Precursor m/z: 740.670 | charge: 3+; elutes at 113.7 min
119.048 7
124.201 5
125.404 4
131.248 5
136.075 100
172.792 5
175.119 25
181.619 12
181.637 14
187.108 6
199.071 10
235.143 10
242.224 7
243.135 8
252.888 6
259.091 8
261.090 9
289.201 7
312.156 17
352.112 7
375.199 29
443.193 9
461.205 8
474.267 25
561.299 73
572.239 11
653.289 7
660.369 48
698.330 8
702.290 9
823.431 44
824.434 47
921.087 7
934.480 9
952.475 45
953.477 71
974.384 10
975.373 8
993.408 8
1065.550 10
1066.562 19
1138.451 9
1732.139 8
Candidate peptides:
#1 ESIMEEADSYIEYVSVAER | firm, 99%
Mods: none | Theoretical neutral mass: 2218.9940 Da | Explained intensity: 68% | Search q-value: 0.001 | Taxon: Arabidopsis thaliana | Neutral mass: 2218.988 Da
Peaks accounted for: imm. Y 136.075; y1+ 175.119; int VS 187.108; b2-H2O+ 199.071; int IE 243.135; int EE 259.091; int ME 261.090; b3-H2O+ 312.156; y3+ 375.199; b4-H2O+ 443.193; b4+ 461.205; y4+ 474.267; y5+ 561.299; b5-H2O+ 572.239; y6+ 660.369; y7+ 823.431; y7+ 13C 824.434; y8+ 952.475; b9-H2O+ 974.384; y9+ 1065.550

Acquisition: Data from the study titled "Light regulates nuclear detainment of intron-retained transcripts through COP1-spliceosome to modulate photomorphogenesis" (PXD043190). This sample is of Arabidopsis thaliana origin. The sample: genotype: DCS2 overexpression (YFP tag); treatment: immunoprecipitation bait DCS2 (YFP tag). The protease used was trypsin. Instrument used: Orbitrap Fusion. Fragmentation used: HCD.